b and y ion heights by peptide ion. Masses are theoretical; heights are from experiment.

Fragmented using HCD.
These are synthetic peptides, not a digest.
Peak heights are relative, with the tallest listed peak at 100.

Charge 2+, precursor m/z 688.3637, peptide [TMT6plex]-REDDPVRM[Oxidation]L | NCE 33
386.271 3.6 = b1
549.299 10.7 = b7^2
622.816 3.6 = b8^2
630.341 25.0 = b3
631.360 78.6 = y5
745.368 100.0 = b4
746.387 28.6 = y6

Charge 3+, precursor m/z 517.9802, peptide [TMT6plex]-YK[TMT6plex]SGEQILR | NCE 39
175.119 58.0 = y1
288.203 4.0 = y2
375.749 6.0 = b2^2
393.234 5.0 = b1
401.287 2.0 = y3
419.265 6.0 = b3^2
447.776 7.0 = b4^2
512.297 52.0 = b5^2
529.346 10.0 = y4
576.327 100.0 = b6^2
580.353 13.0 = y8^2
632.869 37.0 = b7^2
658.388 2.0 = y5
689.411 19.0 = b8^2
715.410 5.0 = y6
802.442 7.0 = y7
1151.646 1.0 = b6

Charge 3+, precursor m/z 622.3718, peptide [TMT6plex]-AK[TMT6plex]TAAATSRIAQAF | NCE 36
166.086 73.7 = y1
237.123 38.4 = y2
301.207 27.3 = b1
329.736 42.4 = b2^2
365.182 6.1 = y3
380.260 59.6 = b3^2
415.779 100.0 = b4^2
436.219 3.0 = y4
451.297 74.8 = b5^2
486.816 64.6 = b6^2
537.340 41.4 = b7^2
580.856 17.2 = b8^2
658.906 6.1 = b9^2
705.404 3.0 = y6
715.448 4.0 = b10^2
750.967 9.1 = b11^2
782.954 18.2 = y13^2
792.436 6.1 = y7
814.996 15.1 = b12^2
850.515 5.1 = b13^2
893.484 9.1 = y8
964.521 13.1 = y9
1035.558 20.2 = y10
1106.595 9.1 = y11
1207.643 10.1 = y12

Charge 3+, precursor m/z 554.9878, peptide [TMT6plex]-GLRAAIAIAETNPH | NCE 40
156.077 100.0 = y1
253.130 61.0 = y2
278.692 5.0 = b3^2
287.192 2.0 = b1
314.211 2.0 = b4^2
349.729 7.0 = b5^2
400.276 2.0 = b2
406.271 11.0 = b6^2
441.790 55.0 = b7^2
498.332 71.0 = b8^2
533.850 78.0 = b9^2
598.372 76.0 = b10^2
648.896 16.0 = b11^2
668.300 2.0 = y6
705.917 12.0 = b12^2
811.535 3.0 = b6
882.572 20.0 = b7
995.656 9.0 = b8
1066.693 7.0 = b9
1195.736 7.0 = b10

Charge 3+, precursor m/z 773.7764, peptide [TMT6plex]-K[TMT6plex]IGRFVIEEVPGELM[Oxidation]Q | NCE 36
147.076 29.0 = y1
294.112 46.0 = y2
407.196 5.0 = y3
457.321 3.0 = b4^2
530.855 2.0 = b5^2
580.389 6.0 = b6^2
587.428 3.0 = b1
636.931 6.0 = b7^2
690.313 9.0 = y6
701.453 21.0 = b8^2
765.974 100.0 = b9^2
815.508 49.0 = b10^2
864.035 3.0 = b11^2
892.545 13.0 = b12^2
957.067 41.0 = b13^2
1013.609 7.0 = b14^2
1530.941 3.0 = b9
1630.009 2.0 = b10

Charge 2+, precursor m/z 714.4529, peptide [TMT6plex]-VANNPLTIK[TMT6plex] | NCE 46
329.239 100.0 = b1
376.276 77.0 = y1
400.276 56.0 = b2
489.360 30.0 = y2
514.319 64.0 = b3
590.407 33.0 = y3
628.362 74.0 = b4
703.492 8.0 = y4
725.414 14.0 = b5
800.544 24.0 = y5
838.498 9.0 = b6
914.587 1.0 = y6
939.546 4.0 = b7
1028.630 1.0 = y7

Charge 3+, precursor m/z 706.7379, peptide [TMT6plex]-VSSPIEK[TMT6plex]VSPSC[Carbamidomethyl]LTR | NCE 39
175.119 100.0 = y1
276.167 9.0 = y2
329.239 91.0 = b1
389.251 9.0 = y3
416.271 60.0 = b2
503.303 81.0 = b3
549.281 7.0 = y4
600.374 66.0 = b7^2
636.313 6.0 = y5
638.866 39.0 = y9^2
649.908 48.0 = b8^2
693.424 56.0 = b9^2
703.387 19.0 = y10^2
713.440 18.0 = b5
733.366 49.0 = y6
741.950 3.0 = b10^2
785.466 17.0 = b11^2
808.456 47.0 = y12^2
820.398 57.0 = y7
842.482 29.0 = b6
851.972 30.0 = y13^2
865.482 12.0 = b12^2
895.488 35.0 = y14^2
919.467 36.0 = y8
972.547 16.0 = b14^2
1276.724 5.0 = y9
1405.767 5.0 = y10

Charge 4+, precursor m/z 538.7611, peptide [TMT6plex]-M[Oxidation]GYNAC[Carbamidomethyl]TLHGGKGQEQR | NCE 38
175.119 15.0 = y1
303.178 31.0 = y2
332.837 12.0 = y9^3
373.201 11.0 = y6^2
377.206 16.0 = b1
430.223 25.0 = y8^2
432.220 17.0 = y3
434.227 62.0 = b2
498.752 100.0 = y9^2
555.294 15.0 = y10^2
597.290 41.0 = b3
605.818 27.0 = y11^2
617.300 29.0 = y5
685.833 33.0 = y12^2
711.333 43.0 = b4
721.352 13.0 = y13^2
778.373 13.0 = y14^2
782.370 23.0 = b5
859.438 59.0 = y8
996.497 22.0 = y9

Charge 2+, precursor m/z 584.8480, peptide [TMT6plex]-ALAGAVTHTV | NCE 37
110.071 100.0 = immonium H
219.134 7.0 = y2
301.207 9.0 = b1
356.193 12.0 = y3
414.291 11.0 = b2
457.241 3.0 = y4
475.785 13.0 = b8^2
485.328 11.0 = b3
526.309 17.0 = b9^2
542.350 17.0 = b4
613.387 58.0 = b5
712.456 42.0 = b6
813.503 44.0 = b7

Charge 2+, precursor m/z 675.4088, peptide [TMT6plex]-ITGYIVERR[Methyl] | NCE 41
189.135 100.0 = y1
343.254 28.0 = b1
345.236 8.0 = y2
444.302 9.0 = b2
501.323 13.0 = b3
573.347 2.0 = y4
581.345 4.0 = b8^2
664.387 36.0 = b4
777.471 24.0 = b5
876.539 9.0 = b6
1005.582 10.0 = b7
1007.563 6.0 = y8

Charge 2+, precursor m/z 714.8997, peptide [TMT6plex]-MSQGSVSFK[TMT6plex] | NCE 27
361.211 100.0 = b1
376.276 69.0 = y1
448.243 38.0 = b2
523.344 30.0 = y2
576.301 42.0 = b3
610.376 67.0 = y3
709.445 22.0 = y4
720.355 29.0 = b5
796.477 13.0 = y5
819.423 37.0 = b6
853.498 39.0 = y6
906.455 16.0 = b7
981.557 20.0 = y7
1053.524 13.0 = b8
1068.589 51.0 = y8

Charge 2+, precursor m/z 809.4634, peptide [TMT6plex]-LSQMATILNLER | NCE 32
175.119 100.0 = y1
304.162 8.0 = y2
343.254 92.0 = b1
417.246 9.0 = y3
430.286 35.0 = b2
531.289 11.0 = y4
558.345 40.0 = b3
644.373 15.0 = y5
689.385 32.0 = b4
757.457 11.0 = y6
760.422 32.0 = b5
858.504 22.0 = y7
861.470 45.0 = b6
929.541 33.0 = y8
974.554 43.0 = b7
1060.582 31.0 = y9
1087.638 27.0 = b8
1188.641 20.0 = y10
1201.681 18.0 = b9
1275.673 87.0 = y11
1314.765 9.0 = b10
1443.808 26.0 = b11

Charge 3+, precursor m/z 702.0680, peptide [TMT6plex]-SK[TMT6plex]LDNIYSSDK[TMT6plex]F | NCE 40
166.086 1.0 = y1
317.202 6.0 = b1
337.734 7.0 = b2^2
394.276 5.0 = b3^2
451.789 100.0 = b4^2
508.811 66.0 = b5^2
523.344 47.0 = y2
565.353 16.0 = b6^2
638.371 7.0 = y3
646.884 4.0 = b7^2
674.460 3.0 = b2
690.400 2.0 = b8^2
725.403 12.0 = y4
791.430 2.0 = b10^2
812.435 20.0 = y5
902.571 8.0 = b4
975.498 18.0 = y6
1016.614 9.0 = b5
1088.583 2.0 = y7
1129.698 1.0 = b6
1202.625 4.0 = y8